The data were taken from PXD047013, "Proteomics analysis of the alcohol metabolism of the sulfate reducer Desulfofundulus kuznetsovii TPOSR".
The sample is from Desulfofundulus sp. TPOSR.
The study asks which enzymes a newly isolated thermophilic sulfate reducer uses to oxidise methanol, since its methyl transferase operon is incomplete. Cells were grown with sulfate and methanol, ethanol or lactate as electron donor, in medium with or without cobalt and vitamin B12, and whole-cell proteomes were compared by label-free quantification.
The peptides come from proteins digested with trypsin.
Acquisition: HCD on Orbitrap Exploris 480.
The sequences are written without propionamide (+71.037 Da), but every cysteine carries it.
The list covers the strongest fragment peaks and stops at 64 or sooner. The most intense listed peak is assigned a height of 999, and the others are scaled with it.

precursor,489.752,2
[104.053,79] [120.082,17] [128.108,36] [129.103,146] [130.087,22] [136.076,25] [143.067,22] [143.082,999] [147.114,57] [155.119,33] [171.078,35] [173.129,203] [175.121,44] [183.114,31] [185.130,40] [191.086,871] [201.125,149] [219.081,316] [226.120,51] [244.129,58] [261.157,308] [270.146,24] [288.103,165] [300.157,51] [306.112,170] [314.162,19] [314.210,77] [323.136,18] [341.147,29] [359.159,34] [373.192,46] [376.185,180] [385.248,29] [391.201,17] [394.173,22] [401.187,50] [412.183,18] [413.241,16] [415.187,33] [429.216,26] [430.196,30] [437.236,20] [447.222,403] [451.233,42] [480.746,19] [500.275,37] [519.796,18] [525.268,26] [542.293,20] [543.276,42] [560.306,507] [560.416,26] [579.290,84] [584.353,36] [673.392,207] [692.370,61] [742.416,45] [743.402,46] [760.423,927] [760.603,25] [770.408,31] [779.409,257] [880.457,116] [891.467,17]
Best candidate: SMSLLADNK (very high)
Modifications: none
Chemical formula: C40H71N11O15S
Share of listed intensity explained: 70%
Bond coverage: 8 of 8
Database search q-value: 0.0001
Protein match: Large ribosomal subunit protein uL23 (rplW, A0A1M6G810)
Position in protein: 17-25
Precursor neutral mass: 977.489 Da
Order not fixed by the main ion series: none
Ion assignments:
760.423: y7+
191.086: a2+
560.306: y5+
447.222: y4+
219.081: b2+
261.157: y2+
673.392: y6+
173.129: internal SL-CO
376.185: y3+
306.112: b3+
288.103: b3-H2O+
201.125: internal SL
129.103: y1-H2O+
104.053: M immonium
314.210: internal SLL
244.129: y2-NH3+
147.114: y1+
300.157: internal LAD
401.187: b4-H2O+
743.402: y7-NH3+
742.416: y7-H2O+
543.276: y5-NH3+
185.130: internal LA
359.159: y3-NH3+
183.114: internal SL-H2O
430.196: y4-NH3+
385.248: internal SLLA
429.216: y4-H2O+
130.087: y1-NH3+
437.236: y8-H2O++
542.293: y5-H2O+
480.746: prec-H2O++
891.467: y8+
413.241: internal LLAD